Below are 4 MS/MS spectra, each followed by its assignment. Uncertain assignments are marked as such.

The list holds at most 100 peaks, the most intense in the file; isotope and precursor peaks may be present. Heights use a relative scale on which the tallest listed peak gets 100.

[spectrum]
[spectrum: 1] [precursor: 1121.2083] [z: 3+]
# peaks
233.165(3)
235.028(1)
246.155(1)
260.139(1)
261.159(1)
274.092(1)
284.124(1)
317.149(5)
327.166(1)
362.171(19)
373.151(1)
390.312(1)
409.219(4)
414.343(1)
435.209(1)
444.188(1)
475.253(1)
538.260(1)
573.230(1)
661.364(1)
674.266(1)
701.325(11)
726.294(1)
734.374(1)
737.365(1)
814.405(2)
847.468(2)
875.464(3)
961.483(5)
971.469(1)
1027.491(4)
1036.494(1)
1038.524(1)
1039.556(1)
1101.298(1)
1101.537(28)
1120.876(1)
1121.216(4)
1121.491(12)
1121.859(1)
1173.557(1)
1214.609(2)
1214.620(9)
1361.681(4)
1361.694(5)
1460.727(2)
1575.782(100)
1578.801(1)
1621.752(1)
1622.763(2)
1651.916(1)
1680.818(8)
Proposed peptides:
1. DGTYNWTSWFLVNISDQRDDVVLTC(+57.02)QVK as its M+2 isotope [60%]
Fragment annotation: 847.468 [y7+], 1460.727 [y12+], 1575.782 [y13+ +D], 1622.763 [y27++], 233.165 [internal FL-CO], 261.159 [internal FL]

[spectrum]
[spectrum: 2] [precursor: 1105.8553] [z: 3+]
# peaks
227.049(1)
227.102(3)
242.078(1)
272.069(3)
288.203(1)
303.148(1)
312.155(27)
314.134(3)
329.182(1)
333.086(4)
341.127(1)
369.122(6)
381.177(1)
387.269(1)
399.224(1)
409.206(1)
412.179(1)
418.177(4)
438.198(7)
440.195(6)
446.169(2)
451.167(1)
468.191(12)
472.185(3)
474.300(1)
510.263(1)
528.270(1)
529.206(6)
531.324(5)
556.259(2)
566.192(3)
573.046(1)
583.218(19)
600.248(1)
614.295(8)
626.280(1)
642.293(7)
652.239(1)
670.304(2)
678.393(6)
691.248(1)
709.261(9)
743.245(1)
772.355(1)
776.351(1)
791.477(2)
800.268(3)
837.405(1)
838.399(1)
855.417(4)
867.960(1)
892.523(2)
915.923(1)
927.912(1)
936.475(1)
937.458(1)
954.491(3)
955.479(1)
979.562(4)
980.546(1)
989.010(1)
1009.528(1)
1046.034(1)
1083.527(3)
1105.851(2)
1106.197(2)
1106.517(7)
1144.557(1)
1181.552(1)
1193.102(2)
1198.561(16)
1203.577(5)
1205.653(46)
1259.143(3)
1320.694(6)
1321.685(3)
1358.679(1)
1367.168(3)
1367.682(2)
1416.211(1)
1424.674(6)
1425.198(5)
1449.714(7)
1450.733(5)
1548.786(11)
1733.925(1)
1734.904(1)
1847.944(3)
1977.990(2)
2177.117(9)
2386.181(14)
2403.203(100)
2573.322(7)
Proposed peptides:
1. C(+57.02)Q(-17.03)PVDC(+57.02)GIPESIENGKVEDPESTLFGSVIR [75%]
Fragment annotation: 288.203 [y2+ +IR], 387.269 [y3+ +V], 474.300 [y4+ +S], 531.324 [y5+ +G], 678.393 [y6+ +F], 791.477 [y7+ +L], 892.523 [y8+ +T], 979.562 [y9+ +S], 1205.653 [y11+ +PE], 1449.714 [y13+ +ED], 1548.786 [y14+ +V], 1847.944 [y17+ +NGK], 2177.117 [y20+ +SIE], 2403.203 [y22+ +PE], 2573.322 [y24+ +GI], 1367.168 [y25++ +C(+57.02)], 1424.674 [y26++ +D], 272.069 [b2+ +C(+57.02)Q(-17.03)], 369.122 [b3+ +P], 468.191 [b4+ +V], 583.218 [b5+ +D], 743.245 [b6+ +C(+57.02)], 800.268 [b7+ +G], 2386.181 [y22-NH3+], 1193.102 [y22-H2O++], 451.167 [b4-NH3+], 566.192 [b5-NH3+], 341.127 [a3+], 440.195 [a4+], 1105.851 [p+++], 227.102 [internal PE], 312.155 [internal PVD], 314.134 [internal PES], 333.086 [internal DC(+57.02)G], 446.169 [internal DC(+57.02)GI], 472.185 [internal PVDC(+57.02)], 529.206 [internal PVDC(+57.02)G], 556.259 [internal PESIE], 642.293 [internal PVDC(+57.02)GI], 670.304 [internal PESIEN], 1367.682 [y25++ iso1]

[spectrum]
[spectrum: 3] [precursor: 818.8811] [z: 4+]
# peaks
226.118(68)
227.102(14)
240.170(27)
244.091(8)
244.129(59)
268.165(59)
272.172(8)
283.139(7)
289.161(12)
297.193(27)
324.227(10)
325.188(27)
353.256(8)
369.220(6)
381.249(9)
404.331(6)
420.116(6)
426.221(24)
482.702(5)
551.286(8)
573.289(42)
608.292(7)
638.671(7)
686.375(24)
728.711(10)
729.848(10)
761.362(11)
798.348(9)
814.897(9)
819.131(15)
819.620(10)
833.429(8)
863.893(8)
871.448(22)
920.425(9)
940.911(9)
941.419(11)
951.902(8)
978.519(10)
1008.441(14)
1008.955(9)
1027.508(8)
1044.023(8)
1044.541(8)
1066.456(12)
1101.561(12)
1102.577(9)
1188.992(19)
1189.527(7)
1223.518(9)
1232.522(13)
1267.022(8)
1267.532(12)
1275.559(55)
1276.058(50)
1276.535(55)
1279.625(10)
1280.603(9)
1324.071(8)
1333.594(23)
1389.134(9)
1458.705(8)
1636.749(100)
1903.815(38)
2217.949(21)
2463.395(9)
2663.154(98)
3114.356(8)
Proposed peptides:
1. GVSVGPILSSSASDIFC(+57.02)DNENGPNFLFHNR, carrying a sodium ion in place of a proton (+21.982 Da) at an undetermined site [90%]
Source protein: Cartilage acidic protein 1 (CRTAC1, Q9NQ79) | Taxon: Homo sapiens
Fragment annotation: 289.161 [y2+ +NR], 426.221 [y3+ +H], 573.289 [y4+ +F], 686.375 [y5+ +L], 833.429 [y6+ +F], 1044.541 [y8+ +PN], 1101.561 [y9+ +G], 551.286 [y9++], 1458.705 [y12+ +NEN], 729.848 [y12++], 798.348 [y13++ +D(+21.98)], 951.902 [y15++ +FC(+57.02)], 1008.441 [y16++ +I], 2217.949 [y18+ +SD], 1275.559 [y22++], 2663.154 [y23+ +L], 244.129 [b3+ +GVS], 1027.508 [y8-NH3+], 1223.518 [y21-NH3++], 1267.022 [y22-NH3++], 226.118 [b3-H2O+], 325.188 [b4-H2O+], 1636.749 [p++], 244.091 [internal NE], 268.165 [internal GPI], 324.227 [internal PIL], 381.249 [internal GPIL], 1267.532 [y22-NH3++ iso1], 1276.058 [y22++ iso1]

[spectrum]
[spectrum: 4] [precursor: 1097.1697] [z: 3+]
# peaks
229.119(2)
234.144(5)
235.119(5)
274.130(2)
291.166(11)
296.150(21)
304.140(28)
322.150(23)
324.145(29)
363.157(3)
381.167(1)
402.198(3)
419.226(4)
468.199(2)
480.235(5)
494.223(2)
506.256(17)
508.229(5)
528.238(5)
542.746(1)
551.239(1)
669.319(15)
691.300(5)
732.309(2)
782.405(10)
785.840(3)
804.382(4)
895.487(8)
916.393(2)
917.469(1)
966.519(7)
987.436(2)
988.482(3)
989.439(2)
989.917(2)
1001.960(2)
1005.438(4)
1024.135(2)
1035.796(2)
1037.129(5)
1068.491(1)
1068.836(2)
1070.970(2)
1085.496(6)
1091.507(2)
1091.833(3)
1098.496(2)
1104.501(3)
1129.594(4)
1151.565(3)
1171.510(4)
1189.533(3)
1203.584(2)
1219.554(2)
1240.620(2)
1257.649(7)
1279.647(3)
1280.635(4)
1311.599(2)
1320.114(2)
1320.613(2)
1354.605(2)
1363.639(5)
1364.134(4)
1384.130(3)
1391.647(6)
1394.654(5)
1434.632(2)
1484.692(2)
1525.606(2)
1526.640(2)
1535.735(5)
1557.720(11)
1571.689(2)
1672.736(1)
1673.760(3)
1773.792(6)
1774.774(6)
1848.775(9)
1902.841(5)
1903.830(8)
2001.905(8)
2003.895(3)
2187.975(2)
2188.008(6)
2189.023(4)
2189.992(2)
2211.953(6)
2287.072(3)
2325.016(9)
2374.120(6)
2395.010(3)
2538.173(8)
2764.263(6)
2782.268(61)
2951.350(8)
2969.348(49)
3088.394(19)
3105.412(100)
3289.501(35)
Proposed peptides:
1. SPHWGSTYSVSVVETDYDQYALLYSQGSK with a sodium ion in place of a proton (+21.982 Da); the site is not settled [90%]
Source protein: Prostaglandin-H2 D-isomerase (PTGDS, P41222) | Taxon: Homo sapiens
Fragment annotation: 234.144 [y2+ +SK], 291.166 [y3+ +G], 419.226 [y4+ +Q], 506.256 [y5+ +S], 669.319 [y6+ +Y], 782.405 [y7+ +L], 895.487 [y8+ +L], 966.519 [y9+ +A], 1129.594 [y10+ +Y], 1257.649 [y11+ +Q], 1394.654 [y12+ +D(+21.98)], 1557.720 [y13+ +Y], 1672.736 [y14+ +D], 1773.792 [y15+ +T], 1902.841 [y16+ +E], 2001.905 [y17+ +V], 2188.008 [y19+ +SV], 2287.072 [y20+ +V], 2374.120 [y21+ +S], 2782.268 [y25+], 1391.647 [y25++], 3105.412 [y27+ +HW], 322.150 [b3+ +SPH], 508.229 [b4+ +W], 916.393 [b8+], 1189.533 [b11+ +SVS], 2395.010 [b21+], 402.198 [y4-NH3+], 1240.620 [y11-NH3+], 1085.496 [y19-H2O++], 1354.605 [y24-NH3++], 2764.263 [y25-H2O+], 3088.394 [y27-NH3+], 304.140 [b3-H2O+], 542.746 [b10-H2O++], 1171.510 [b11-H2O+], 480.235 [a4+], 3289.501 [p+], 229.119 [internal VE], 235.119 [internal PH], 296.150 [internal HW-CO], 324.145 [internal HW], 381.167 [internal HWG], 468.199 [internal HWGS], 1903.830 [y16+ iso1], 2189.023 [y19+ iso1]

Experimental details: The biological source of the sample is Homo sapiens. Protease: trypsin. Recorded on Q Exactive. Charge deconvolution was applied to those fragments whose charge was readable.